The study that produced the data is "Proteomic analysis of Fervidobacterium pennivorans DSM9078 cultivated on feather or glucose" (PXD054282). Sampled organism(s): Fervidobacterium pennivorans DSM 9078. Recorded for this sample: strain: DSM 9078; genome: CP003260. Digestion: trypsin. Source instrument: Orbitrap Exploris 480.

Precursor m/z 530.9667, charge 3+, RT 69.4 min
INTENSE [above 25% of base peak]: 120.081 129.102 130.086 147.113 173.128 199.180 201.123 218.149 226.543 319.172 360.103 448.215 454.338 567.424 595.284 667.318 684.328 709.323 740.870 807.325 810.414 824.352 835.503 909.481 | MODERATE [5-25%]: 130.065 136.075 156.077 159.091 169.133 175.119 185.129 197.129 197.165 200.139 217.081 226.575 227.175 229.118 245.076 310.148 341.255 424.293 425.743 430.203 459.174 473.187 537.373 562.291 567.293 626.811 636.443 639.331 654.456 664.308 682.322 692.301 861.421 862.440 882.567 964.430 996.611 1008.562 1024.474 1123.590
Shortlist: {"KVIIISLDNFEGSR": "99%"}
Modified residues: none | Elemental formula: C71H119N19O22 | Theoretical neutral mass: 1589.8777 Da | Mass error: +0.4 ppm | Bond coverage: 10 of 13 | Protein: PAS domain S-box (Ferpe_1899, H9UEK5) | Organism: Fervidobacterium pennivorans
Peak assignments: 175.119 -> y1, 319.172 -> y3, 448.215 -> y4, 595.284 -> y5, 709.323 -> y6, 824.352 -> y7, 1024.474 -> y9, 341.255 -> b3, 454.338 -> b4, 567.424 -> b5, 654.456 -> b6, 882.567 -> b8, 996.611 -> b9, 430.203 -> y4-18, 692.301 -> y6-17, 807.325 -> y7-17, 636.443 -> b6-18, 120.081 -> F immonium